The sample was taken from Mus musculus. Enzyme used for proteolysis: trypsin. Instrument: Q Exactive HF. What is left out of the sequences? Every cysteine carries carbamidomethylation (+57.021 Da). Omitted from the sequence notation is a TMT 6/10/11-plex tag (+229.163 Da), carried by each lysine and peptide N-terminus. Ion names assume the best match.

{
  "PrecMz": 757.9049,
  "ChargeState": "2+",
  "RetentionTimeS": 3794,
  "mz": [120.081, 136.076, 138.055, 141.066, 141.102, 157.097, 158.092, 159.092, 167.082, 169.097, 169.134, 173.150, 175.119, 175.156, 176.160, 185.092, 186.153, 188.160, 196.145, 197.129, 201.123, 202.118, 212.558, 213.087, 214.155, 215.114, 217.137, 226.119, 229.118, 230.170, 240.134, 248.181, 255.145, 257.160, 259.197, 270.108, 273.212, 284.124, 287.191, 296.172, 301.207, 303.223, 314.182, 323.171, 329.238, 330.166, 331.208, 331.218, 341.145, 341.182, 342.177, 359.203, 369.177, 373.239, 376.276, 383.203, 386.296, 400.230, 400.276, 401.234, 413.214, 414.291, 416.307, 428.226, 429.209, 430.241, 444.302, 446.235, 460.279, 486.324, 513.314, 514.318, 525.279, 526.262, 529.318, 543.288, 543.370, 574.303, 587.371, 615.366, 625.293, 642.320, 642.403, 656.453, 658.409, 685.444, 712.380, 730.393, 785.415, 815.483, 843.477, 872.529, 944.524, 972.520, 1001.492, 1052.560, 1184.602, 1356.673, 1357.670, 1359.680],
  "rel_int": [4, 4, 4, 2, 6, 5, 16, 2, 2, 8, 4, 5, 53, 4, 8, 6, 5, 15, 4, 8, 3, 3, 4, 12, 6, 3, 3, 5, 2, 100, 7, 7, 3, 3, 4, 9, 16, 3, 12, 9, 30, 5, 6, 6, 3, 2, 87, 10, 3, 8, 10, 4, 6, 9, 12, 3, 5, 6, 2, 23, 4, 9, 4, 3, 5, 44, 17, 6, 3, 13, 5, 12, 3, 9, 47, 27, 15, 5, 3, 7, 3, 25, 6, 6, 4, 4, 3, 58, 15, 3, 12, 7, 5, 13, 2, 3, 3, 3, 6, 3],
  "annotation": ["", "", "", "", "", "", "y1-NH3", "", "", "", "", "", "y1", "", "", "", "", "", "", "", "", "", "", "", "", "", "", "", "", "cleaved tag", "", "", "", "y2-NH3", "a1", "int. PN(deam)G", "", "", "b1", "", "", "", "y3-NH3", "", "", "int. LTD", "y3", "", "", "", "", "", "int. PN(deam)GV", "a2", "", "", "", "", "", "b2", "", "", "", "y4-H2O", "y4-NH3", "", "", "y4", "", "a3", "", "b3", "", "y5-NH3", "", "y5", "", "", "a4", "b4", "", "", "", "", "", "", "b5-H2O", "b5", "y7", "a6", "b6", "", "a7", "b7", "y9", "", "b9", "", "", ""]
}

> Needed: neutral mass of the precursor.
The expression (m/z − 1.00728) × 2 evaluates to 1513.795 Da.

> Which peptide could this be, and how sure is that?
GNLTDLEPN(deam)GVR
ID confidence: 99%